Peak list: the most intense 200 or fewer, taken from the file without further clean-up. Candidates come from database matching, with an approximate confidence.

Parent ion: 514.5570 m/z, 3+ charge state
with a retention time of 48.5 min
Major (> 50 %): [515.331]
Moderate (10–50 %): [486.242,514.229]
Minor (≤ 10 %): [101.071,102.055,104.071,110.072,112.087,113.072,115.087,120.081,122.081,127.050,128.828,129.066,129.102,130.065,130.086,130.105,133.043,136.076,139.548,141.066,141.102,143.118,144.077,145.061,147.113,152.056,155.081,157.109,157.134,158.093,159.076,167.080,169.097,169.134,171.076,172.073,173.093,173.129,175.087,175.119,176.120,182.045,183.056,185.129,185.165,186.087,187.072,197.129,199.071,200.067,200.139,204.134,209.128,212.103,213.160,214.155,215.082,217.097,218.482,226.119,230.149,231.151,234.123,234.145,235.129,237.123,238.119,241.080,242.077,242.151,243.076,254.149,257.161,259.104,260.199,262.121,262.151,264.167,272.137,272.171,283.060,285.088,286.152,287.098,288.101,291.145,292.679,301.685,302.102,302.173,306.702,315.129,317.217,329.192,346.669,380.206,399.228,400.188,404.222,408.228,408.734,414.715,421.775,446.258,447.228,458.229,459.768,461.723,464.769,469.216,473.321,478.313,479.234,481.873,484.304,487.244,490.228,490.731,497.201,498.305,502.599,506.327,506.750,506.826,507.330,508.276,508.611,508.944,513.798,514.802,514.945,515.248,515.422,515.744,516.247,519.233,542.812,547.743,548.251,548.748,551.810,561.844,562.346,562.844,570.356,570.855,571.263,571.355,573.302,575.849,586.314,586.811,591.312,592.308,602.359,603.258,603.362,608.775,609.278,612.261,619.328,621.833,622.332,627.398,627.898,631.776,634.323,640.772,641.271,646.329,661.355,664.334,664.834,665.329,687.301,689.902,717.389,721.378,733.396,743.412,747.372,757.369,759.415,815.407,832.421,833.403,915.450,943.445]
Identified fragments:
102.055  Imm-E
112.087  Imm-R-NH3
120.081  Imm-F
129.102  y1-H2O
130.086  y1-NH3
130.105  y1-H2O iso1
147.113  y1
200.139  y3-NH3^2
234.123  a2
235.129  a2 iso1
260.199  y2
262.121  b2
291.145  a3
292.679  y4-H2O^2
301.685  y4^2
458.229  y7-CH4SO^2
490.228  y7^2
490.731  y7^2 iso1
515.744  y8-CH4SO^2
516.247  y8-CH4SO^2 iso1
547.743  y8^2
602.359  y4
603.258  y9-H2O^2
603.362  y4 iso1
608.775  y10-CH4SO^2
609.278  y10-CH4SO^2 iso1
612.261  y9^2
631.776  y10-H2O^2
640.772  y10^2
641.271  y10^2 iso1
717.389  y5
832.421  y6
915.450  y7-CH4SO
Potential peptides:
* NFGEDM[Oxidation]DDE[Carbamidomethyl]RLK, probability 0.70
Precursor neutral mass: 1540.649 Da

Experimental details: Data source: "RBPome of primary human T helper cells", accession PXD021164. Derived from Homo sapiens. The sample: material: CD4+ T helper cells (TH0 culture); treatment: UV crosslinking; extract: oligo-dT RNA interactome capture eluate, RNase treated. The proteins underwent trypsin digestion. Fragment spectra were generated by HCD and measured on Q Exactive HF.